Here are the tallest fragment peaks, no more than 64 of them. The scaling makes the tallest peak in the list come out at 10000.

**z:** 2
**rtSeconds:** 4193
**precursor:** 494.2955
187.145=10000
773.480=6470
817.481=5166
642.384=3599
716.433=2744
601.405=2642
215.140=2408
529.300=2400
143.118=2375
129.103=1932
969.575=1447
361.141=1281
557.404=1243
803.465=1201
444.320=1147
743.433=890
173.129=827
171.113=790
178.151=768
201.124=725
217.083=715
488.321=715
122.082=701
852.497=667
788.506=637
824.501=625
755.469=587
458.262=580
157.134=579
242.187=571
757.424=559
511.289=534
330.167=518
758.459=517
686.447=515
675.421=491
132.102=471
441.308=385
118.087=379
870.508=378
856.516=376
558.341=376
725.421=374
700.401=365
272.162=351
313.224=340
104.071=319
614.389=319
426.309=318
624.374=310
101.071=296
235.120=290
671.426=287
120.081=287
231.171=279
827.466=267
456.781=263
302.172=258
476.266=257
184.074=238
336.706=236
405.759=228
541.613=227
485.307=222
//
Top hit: GLTDIRTLV
Est. probability: 0.99
Close rivals: none
Mods: none; Molecular formula: C43H78N12O14; Calculated mass: 986.5760 Da; Mass error: +0.4 ppm; Cleavages seen: 6 of 8; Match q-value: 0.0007; Protein's organism: Homo sapiens; Order not fixed by the main ion series: G1-L2, R6-T7
Ions assigned: [(118.09, "y1"), (143.12, "a2"), (171.11, "b2"), (231.17, "y2"), (272.16, "b3"), (330.17, "internal LTD"), (456.78, "y8-18^2+"), (488.32, "y4"), (601.41, "y5"), (716.43, "y6"), (757.42, "b7"), (817.48, "y7"), (852.50, "b8-18"), (870.51, "b8")]
Likely co-fragmented peptide: TLSEIKALL, charge 2, m/z 494.31; its peaks: y1 132.10, b2 215.14, b3 302.17, y4 444.32, y5 557.40, y6 686.45, b7 743.43, y7 773.48, b8 856.52

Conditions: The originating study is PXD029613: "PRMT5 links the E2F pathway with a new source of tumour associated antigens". Source species: Homo sapiens. Immunopeptidomics of HLA class I peptides from HCT116 colon cancer cells treated with the PRMT5 inhibitor T1-44 or DMSO vehicle. The aim is to find retained-intron-derived peptides presented on MHC class I after PRMT5 inhibition. Undigested sample; no protease applied. The spectra were recorded on Orbitrap Fusion Lumos.